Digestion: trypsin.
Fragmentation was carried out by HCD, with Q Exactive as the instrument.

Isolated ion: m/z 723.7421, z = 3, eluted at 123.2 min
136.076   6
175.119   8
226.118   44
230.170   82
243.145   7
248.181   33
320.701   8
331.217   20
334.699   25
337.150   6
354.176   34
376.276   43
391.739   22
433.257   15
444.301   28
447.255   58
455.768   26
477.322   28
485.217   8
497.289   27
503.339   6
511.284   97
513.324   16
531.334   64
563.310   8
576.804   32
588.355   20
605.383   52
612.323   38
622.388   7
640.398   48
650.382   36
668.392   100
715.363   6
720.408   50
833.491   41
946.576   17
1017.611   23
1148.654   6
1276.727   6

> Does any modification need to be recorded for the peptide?
Reportable modification: yes; a TMT 6/10/11-plex tag on the N-terminus and a TMT 6/10/11-plex tag on K15.

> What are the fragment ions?
376.276 y1 +K[+229.1629]
477.322 y2 +T
605.383 y3 +Q
720.408 y4 +D
833.491 y5 +L
946.576 y6 +L
1017.611 y7 +A
1148.654 y8 +M
331.217 b1 +[+229.1629]-T
444.301 b2 +L
531.334 b3 +S
668.392 b4 +H
334.699 b4²⁺
447.255 b6²⁺ +PQ
511.284 b7²⁺ +Q
576.804 b8²⁺ +M
612.323 b9²⁺ +A
588.355 y3-NH3
513.324 b3-H2O
650.382 b4-H2O
503.339 a3
640.398 a4
226.118 internal PQ
354.176 internal PQQ
485.217 internal PQQM
230.170 tag ion

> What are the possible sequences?
[+229.1629]-TLSHPQQMALLDQTK[+229.1629]
Confidence: confident
Close rivals: n/a

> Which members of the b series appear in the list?
b1, b2, b3, b4, b6, b7, b8 and b9.

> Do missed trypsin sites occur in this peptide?
It has none.

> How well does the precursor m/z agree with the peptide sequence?
The calculated m/z is 723.7416, so the error is +0.7 ppm.